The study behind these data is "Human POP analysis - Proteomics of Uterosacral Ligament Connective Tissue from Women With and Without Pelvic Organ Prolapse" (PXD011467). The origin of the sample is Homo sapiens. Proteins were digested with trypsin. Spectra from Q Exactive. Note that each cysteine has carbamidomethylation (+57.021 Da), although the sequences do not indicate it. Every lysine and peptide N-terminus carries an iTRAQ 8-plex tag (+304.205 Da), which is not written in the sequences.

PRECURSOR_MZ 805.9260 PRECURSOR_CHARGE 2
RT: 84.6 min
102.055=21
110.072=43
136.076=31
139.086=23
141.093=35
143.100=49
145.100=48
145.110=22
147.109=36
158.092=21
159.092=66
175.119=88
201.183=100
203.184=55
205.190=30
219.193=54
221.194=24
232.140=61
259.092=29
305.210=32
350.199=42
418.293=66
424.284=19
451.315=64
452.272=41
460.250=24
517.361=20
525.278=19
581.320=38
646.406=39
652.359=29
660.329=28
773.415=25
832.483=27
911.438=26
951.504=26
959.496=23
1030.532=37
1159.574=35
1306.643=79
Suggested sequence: FEAWLAEVEGR
Probability correct: 99%
PTMs: only the fixed ones | Molecular formula: C67[13C]7H111N18[15N]O21 | Bond coverage: 8 of 10 | Source protein: Formin-binding protein 1 (FNBP1, Q96RU3) | Position in protein: 475-485 | Organism: Homo sapiens | Precursor neutral mass: 1609.837 Da | Stretches of unproven order: A6-E7, V8-E9
Explained peaks: 175.12 y1 | 159.09 imm(W) | 232.14 y2 | 581.32 b2 | 1030.53 y9 | 1159.57 y10 | 652.36 b3 | 660.33 y6 | 773.42 y7 | 460.25 y4 | 959.50 y8 | 102.06 imm(E) | 158.09 y1-NH3 | 424.28 a1